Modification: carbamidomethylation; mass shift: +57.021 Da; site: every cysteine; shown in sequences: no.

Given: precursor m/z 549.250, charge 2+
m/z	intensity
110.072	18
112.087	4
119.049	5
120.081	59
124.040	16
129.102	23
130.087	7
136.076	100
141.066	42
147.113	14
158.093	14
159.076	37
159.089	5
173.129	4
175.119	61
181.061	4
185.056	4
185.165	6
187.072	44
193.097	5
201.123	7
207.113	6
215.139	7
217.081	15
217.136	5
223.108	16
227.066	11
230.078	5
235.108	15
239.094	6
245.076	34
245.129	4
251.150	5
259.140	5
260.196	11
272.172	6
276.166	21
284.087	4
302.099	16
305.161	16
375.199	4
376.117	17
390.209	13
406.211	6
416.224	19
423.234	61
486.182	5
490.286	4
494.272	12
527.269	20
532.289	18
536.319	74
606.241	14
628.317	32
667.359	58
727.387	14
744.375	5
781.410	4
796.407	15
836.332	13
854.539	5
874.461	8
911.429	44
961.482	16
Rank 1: GEDEMLFTR 99%
Modifications: none; Formula: C46H72N12O17S; Theoretical neutral mass: 1096.4859 Da; Bond coverage: 7 of 8; Source protein: Insulin receptor substrate 4 (IRS4, O14654); Location: 389-397; Neutral mass: 1096.485 Da
Peak identities:
110.072	18	?
112.087	4	Imm-R-NH3
119.049	5	?
120.081	59	Imm-F
124.040	16	?
129.102	23	?
130.087	7	?
136.076	100	?
141.066	42	?
147.113	14	?
158.093	14	y1-NH3
159.076	37	a2
159.089	5	?
173.129	4	?
175.119	61	y1
181.061	4	?
185.056	4	?
185.165	6	?
187.072	44	b2
193.097	5	?
201.123	7	?
207.113	6	?
215.139	7	?
217.081	15	internal ED-CO
217.136	5	internal ML-CO
223.108	16	?
227.066	11	internal ED-H2O
230.078	5	?
235.108	15	?
239.094	6	?
245.076	34	internal ED
245.129	4	internal ML
251.150	5	?
259.140	5	y2-NH3
260.196	11	?
272.172	6	?
276.166	21	y2
284.087	4	b3-H2O
302.099	16	b3
305.161	16	?
375.199	4	?
376.117	17	internal DEM
390.209	13	?
406.211	6	y3-NH3
416.224	19	?
423.234	61	y3
486.182	5	?
490.286	4	?
494.272	12	?
527.269	20	?
532.289	18	?
536.319	74	y4
606.241	14	?
628.317	32	?
667.359	58	y5
727.387	14	?
744.375	5	?
781.410	4	?
796.407	15	y6
836.332	13	?
854.539	5	?
874.461	8	?
911.429	44	y7
961.482	16	?

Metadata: In terms of species, the sample is from Homo sapiens. Precursor fragmentation: HCD.